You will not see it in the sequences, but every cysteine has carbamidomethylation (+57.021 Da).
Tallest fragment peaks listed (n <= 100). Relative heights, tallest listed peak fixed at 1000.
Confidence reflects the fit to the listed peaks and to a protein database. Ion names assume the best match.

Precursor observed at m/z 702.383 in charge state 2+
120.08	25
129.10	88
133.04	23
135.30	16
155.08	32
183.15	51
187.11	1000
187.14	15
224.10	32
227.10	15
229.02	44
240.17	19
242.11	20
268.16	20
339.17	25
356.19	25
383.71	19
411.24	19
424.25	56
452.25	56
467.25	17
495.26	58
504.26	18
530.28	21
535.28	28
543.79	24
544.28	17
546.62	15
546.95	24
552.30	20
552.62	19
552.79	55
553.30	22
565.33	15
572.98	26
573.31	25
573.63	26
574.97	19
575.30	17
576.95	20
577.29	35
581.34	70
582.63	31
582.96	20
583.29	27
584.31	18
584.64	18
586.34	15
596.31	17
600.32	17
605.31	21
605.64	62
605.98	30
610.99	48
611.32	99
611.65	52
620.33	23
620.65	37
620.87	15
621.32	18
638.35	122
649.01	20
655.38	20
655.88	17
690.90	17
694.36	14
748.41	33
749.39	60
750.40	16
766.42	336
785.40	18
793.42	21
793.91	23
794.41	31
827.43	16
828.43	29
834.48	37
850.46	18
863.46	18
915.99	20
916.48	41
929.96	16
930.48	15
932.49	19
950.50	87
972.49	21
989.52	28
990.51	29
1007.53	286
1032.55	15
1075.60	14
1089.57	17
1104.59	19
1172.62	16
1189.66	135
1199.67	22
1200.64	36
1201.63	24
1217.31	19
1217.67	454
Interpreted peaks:
  187.11 y2+
  1217.67 b13+
  766.42 b8+
  1007.53 b11+
  1189.66 a13+
  638.35 y7+
  950.50 b10+
  581.34 b6+
  749.39 b8-NH3+
  495.26 b11-H2O++
  452.25 internal PSGPL
  552.79 b12++
  1200.64 b13-NH3+
  748.41 b8-H2O+
  224.10 internal PSG-H2O
  155.08 internal GP
  990.51 b11-NH3+
  989.52 b11-H2O+
  339.17 internal PSGP
  356.19 internal QGLG
  1201.63 y13-NH3+
  543.79 b12-H2O++
  620.33 y7-H2O+
  242.11 internal PSG
  268.16 internal GPL
  932.49 b10-H2O+
  411.24 b4+
  383.71 b8++
  1104.59 b12+
  863.46 b9+
  504.26 b11++
  544.28 b12-NH3++
Likeliest peptide: KGPQGLGQPSGPLPA
Confidence: toss-up, 50%
Other candidates: KGPQGLQGPSGPLPA [toss-up, 45%]
These differ by one swap of neighbours.

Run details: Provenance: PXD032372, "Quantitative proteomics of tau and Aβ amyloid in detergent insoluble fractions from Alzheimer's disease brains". Taxon: Homo sapiens. Sample details: material: frontal cortex; clinical group: Alzheimer's disease. The proteins underwent Lys-N digestion. Acquisition details: instrument Orbitrap Eclipse, fragmentation HCD.